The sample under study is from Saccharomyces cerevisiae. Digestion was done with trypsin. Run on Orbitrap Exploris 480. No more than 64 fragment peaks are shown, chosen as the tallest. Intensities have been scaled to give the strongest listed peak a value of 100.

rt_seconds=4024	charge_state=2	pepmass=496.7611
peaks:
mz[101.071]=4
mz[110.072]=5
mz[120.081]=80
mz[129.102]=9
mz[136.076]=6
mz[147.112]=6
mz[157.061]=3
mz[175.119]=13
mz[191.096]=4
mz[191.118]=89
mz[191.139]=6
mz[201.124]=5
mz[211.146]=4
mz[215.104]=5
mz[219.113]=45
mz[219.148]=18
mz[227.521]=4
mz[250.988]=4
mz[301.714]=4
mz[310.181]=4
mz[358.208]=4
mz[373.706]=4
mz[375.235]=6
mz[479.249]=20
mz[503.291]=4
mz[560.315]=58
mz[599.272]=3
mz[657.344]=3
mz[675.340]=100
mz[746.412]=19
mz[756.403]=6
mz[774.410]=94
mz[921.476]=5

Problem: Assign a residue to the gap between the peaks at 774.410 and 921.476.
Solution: The gap is 147.066, which matches phenylalanine (F), residue mass 147.068.

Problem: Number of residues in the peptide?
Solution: 9 residues long.

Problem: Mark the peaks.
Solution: 175.119 (y1 +R), 375.235 (y3 +SL), 503.291 (y4 +Q), 560.315 (y5 +G), 675.340 (y6 +D), 774.410 (y7 +V), 921.476 (y8 +F), 219.113 (b2 +AF), 358.208 (y3-NH3), 756.403 (y7-H2O), 191.118 (a2), 201.124 (SL internal), 215.104 (VD internal), 101.071 (imm. Q), 120.081 (imm. F)

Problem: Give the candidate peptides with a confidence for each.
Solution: AFVDGQSLR
Certainty: firm

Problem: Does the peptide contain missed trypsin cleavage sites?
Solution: Zero.